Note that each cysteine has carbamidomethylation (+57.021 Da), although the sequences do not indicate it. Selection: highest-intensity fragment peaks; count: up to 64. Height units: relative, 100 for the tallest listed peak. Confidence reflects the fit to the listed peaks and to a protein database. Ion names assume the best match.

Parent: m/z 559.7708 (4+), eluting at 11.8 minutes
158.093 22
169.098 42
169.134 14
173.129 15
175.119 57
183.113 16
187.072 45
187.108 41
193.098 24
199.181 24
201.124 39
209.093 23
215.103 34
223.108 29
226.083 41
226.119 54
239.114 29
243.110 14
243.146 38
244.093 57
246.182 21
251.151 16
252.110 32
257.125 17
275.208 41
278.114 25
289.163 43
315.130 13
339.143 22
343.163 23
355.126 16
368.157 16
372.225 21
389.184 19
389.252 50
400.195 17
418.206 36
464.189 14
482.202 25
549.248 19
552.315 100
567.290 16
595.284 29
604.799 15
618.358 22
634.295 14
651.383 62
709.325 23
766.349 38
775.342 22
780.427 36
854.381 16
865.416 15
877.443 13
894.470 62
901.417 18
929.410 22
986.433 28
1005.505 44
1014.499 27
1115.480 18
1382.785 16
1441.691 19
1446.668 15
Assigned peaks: y4 (552.315); y7 (894.470); y5 (651.383); y3 (389.252); y8-NH3 (1005.505); a2 (187.108); y2 (275.208); y6 (780.427); b2 (215.103); int. DQTH (482.202); int. GYG (278.114); b3 (343.163); y3-NH3 (372.225); y9-H2O^2 (567.290); y10^2 (604.799); b8 (865.416); int. GEQ (315.130); y7-NH3 (877.443)
Top hit: VDQTHLNGYGEQNEVYNKK
Estimated probability: 99%
Mods: none | Mass error: -0.7 ppm | From protein: U3 small nucleolar RNA-associated protein 14, putative (PF3D7_0803100, Q8IAN1) | Species: Plasmodium falciparum | Neutral mass: 2235.054 Da | Order taken from the database: V1-D2, T4-G8, G10-Q12

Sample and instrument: This one is from Plasmodium falciparum 3D7. The sample: strain: 3D7; genotype: PfMed31 HA-tagged; treatment: bait: PfMed31-HA. Peptides were produced with trypsin as the protease. The mass spectrometer used for acquisition was Q Exactive.